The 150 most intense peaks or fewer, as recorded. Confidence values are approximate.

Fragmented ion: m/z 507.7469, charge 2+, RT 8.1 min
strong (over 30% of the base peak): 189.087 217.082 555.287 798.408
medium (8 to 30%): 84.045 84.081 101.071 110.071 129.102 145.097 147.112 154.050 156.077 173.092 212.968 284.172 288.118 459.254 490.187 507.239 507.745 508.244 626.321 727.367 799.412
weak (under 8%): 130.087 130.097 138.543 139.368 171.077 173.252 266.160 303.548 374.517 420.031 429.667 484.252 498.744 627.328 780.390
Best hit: SEATAAAEHK, probability 99%
Formula: C41H67N13O17 | Theoretical neutral mass: 1013.4778 Da | Error: +1.4 ppm | Matched intensity: 73% | Cleavages seen: 7 of 9 | Source protein: Phosphoenolpyruvate carboxykinase [GTP], mitochondrial (PCK2, F1MDS3)
Assignments:
mz,ion
217.082,b(2)
189.087,a(2)
798.408,y(8)
555.287,y(5)
288.118,b(3)
129.102,y(1)-H2O
110.071,imm. H
626.321,y(6)
727.367,y(7)
284.172,y(2)
147.112,y(1)
799.412,y(8) isotope
507.745,p++
173.092,internal AT
84.045,imm. E-H2O
84.081,imm. K-NH3
145.097,internal AT-CO
484.252,y(4)
627.328,y(6) isotope
498.744,p-H2O++
780.390,y(8)-H2O
266.160,y(2)-H2O
130.087,y(1)-NH3

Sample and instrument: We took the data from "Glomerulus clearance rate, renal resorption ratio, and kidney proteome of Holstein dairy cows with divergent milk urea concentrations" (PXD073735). Taxon: Bos taurus. Sample conditions: strain: German Holstein; material: kidney cortex and medulla; medium: total mixed ration, 15% crude protein. The digestion used trypsin. The mass spectrometer used for acquisition was Q Exactive HF.